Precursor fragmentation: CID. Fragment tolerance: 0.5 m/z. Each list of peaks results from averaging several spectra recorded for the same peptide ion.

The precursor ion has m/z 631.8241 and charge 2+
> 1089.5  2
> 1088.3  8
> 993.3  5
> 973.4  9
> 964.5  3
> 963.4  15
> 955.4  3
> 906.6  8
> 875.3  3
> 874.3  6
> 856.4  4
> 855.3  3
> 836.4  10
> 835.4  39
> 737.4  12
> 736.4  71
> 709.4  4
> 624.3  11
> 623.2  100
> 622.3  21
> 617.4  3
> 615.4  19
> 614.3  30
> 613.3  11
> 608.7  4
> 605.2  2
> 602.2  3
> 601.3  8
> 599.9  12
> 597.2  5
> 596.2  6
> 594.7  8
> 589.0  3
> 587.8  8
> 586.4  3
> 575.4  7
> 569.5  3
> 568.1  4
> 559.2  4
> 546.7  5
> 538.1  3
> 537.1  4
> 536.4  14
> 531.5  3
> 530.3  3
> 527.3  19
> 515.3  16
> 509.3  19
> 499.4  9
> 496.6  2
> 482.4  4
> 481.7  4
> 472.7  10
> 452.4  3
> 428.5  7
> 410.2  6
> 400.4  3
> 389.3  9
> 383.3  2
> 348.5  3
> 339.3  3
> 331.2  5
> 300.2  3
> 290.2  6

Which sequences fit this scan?
LGEGAVLSM[Oxidation]VDR
Certainty: secure
Close rivals: none

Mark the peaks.
y(2) 290.2, b(3) 300.2, b(4)-H2O 339.3, y(3) 389.3, b(5)-H2O 410.2, b(6)-H2O 509.3, b(6) 527.3, y(4) 536.4, y(5)-H2O 605.2, b(7)-H2O 622.3, b(8)-H2O 709.4, y(6) 736.4, y(6) 13C 737.4, y(7) 835.4, y(7) 13C 836.4, b(9)-H2O 856.4, b(9) 874.3, b(9) 13C 875.3, y(8) 906.6, b(10)-H2O 955.4, y(9) 963.4, y(9) 13C 964.5, b(10) 973.4